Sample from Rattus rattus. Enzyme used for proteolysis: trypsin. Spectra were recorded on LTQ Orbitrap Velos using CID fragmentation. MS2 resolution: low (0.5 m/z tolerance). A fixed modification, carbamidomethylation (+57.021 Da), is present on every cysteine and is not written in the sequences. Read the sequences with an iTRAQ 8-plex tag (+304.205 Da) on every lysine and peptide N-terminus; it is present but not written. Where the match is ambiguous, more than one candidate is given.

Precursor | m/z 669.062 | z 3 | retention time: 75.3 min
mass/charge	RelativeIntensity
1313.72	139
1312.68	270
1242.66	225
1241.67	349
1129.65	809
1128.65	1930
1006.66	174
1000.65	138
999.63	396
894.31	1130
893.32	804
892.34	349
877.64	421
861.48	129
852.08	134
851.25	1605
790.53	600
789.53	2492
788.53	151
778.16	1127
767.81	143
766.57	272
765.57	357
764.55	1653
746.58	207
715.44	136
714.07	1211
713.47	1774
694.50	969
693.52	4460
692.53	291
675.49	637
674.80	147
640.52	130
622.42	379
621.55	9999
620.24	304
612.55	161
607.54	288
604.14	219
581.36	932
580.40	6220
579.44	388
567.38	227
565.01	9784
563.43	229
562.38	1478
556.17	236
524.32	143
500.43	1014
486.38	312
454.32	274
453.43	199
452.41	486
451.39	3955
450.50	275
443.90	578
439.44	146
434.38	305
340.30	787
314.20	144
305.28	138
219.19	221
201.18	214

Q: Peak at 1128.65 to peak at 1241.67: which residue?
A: For a gap of 113.02, the match is leucine or isoleucine (L/I), with residue mass 113.08.

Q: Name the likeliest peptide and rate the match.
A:
#1 EQINPLEIALEK (confidence 0.99)

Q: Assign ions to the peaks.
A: {"451.39": "y(1)", "452.41": "y(1) isotope", "500.43": "b(6)++", "562.38": "b(2)", "565.01": "b(7)++", "580.40": "y(2)", "581.36": "y(2) isotope", "621.55": "b(8)++", "693.52": "y(3)", "694.50": "y(3) isotope", "713.47": "b(10)++ or y(10)-H2O++", "746.58": "y(4)-H2O", "764.55": "y(4)", "765.57": "y(4) isotope", "778.16": "b(11)++", "789.53": "b(4)", "790.53": "b(4) isotope", "877.64": "y(5)", "999.63": "b(6)", "1000.65": "b(6) isotope", "1006.66": "y(6)", "1128.65": "b(7)", "1129.65": "b(7) isotope", "1241.67": "b(8)", "1242.66": "b(8) isotope", "1312.68": "b(9)", "1313.72": "b(9) isotope"}

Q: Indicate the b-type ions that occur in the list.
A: b2, b4, b6, b7, b8, b9 and b11.

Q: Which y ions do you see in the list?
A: y1, y2, y3, y4, y5 and y6.

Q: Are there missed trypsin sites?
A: It has none.